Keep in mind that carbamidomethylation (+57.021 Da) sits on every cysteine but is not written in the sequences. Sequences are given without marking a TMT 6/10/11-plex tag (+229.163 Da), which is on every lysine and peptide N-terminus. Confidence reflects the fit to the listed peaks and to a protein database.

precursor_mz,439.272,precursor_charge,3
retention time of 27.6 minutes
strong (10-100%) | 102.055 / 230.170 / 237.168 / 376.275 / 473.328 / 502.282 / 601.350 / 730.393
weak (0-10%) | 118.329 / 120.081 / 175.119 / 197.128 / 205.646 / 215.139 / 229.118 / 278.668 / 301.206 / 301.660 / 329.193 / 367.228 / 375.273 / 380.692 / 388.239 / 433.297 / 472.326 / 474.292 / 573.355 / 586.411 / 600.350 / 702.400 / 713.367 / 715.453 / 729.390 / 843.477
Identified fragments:
473.328: y(2)
730.393: b(5)
237.168: y(2)^2
502.282: b(3)
601.350: b(4)
376.275: y(1)
102.055: immonium E
230.170: whole tag
573.355: a(4)
702.400: a(5)
586.411: y(3)
301.206: b(1)
843.477: b(6)
388.239: b(2)
229.118: VE internal
474.292: a(3)
715.453: y(4)
713.367: b(5)-NH3
Peptide: ASNVEIPK
How sure: almost certain
Could also be: none close
Formula: C53[13C]8H104N12[15N]2O17 | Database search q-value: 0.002 | Taxon: Oceanidesulfovibrio marinus

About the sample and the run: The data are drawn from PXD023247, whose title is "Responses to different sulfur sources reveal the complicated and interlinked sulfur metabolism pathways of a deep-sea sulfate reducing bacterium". Sample organism: Oceanidesulfovibrio marinus. Conditions of this sample: run type: fraction series; strain: CS1; material: cells. Protease for the digest: trypsin. Instrument used: Q Exactive Plus. Fragmentation used: HCD.